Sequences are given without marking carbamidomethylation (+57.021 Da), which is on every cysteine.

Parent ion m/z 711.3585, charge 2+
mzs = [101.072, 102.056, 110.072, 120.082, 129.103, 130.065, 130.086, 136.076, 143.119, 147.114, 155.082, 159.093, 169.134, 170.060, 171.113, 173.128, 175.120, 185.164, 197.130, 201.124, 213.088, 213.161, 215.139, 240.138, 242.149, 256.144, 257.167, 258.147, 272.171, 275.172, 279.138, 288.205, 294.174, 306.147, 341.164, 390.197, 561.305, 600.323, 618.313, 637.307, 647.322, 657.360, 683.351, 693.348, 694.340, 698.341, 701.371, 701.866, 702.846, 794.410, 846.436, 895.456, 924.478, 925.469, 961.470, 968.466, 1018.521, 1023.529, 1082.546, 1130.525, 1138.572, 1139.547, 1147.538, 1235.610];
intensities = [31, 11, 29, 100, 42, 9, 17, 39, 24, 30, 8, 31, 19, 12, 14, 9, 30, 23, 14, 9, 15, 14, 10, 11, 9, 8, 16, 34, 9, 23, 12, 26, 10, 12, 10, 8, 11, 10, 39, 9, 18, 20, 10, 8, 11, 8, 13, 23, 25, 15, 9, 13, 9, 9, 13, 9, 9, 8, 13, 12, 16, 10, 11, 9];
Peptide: WPGWTHGPLDQK
Match confidence: almost certain, 99%
Alternative assignments: -
Modified residues: none | Calculated mass: 1420.6888 Da | Intensity explained: 38% | Bond coverage: 10 of 11 | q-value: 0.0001 | From protein: Tubulointerstitial nephritis antigen (TINAG, Q9UJW2) | Location: 227-238 | Neutral mass: 1420.702 Da
Matched peaks:
* 147.11 = y1
* 275.17 = y2
* 390.20 = y3
* 600.32 = y5
* 657.36 = y6
* 794.41 = y7
* 895.46 = y8
* 1138.57 = y10
* 1235.61 = y11
* 618.31 = y11++
* 341.16 = b3
* 1147.54 = b10
* 129.10 = y1-H2O
* 130.09 = y1-NH3
* 258.15 = y2-NH3
* 256.14 = a2
* 702.85 = p-NH3++
* 101.07 = imm. Q
* 110.07 = imm. H
* 159.09 = imm. W

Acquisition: Sample from Homo sapiens. The sample: material: kidney biopsy, formalin-fixed paraffin-embedded; clinical group: focal segmental glomerulosclerosis (children). The sample was digested using trypsin. The instrument in this experiment was Q Exactive HF; ions were fragmented by HCD.